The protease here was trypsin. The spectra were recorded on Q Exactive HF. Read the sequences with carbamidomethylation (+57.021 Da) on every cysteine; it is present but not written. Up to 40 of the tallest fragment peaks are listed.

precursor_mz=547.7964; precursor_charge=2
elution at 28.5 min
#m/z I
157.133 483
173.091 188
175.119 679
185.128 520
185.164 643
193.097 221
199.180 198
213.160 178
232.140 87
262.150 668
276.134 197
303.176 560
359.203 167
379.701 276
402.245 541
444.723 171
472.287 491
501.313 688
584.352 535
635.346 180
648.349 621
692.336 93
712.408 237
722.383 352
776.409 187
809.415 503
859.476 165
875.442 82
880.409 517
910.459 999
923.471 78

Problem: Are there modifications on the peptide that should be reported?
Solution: No reportable modification.

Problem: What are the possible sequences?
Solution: LATSSYLSPR, secure, 99%

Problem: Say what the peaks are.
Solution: y8 at 910.459 | y1 at 175.119 | b2 at 185.128 | y7 at 809.415 | y4 at 472.287 | a2 at 157.133 | y6 at 722.383 | y5 at 635.346 | y3 at 359.203
Another precursor seems to contribute: ATFQM[+15.9949]VVAGR, charge 2, m/z 548.28; its peaks: b2 at 173.091 | y2 at 232.140 | y3 at 303.176 | y4 at 402.245 | y5 at 501.313 | y6 at 648.349 | y7 at 776.409 | y8 at 923.471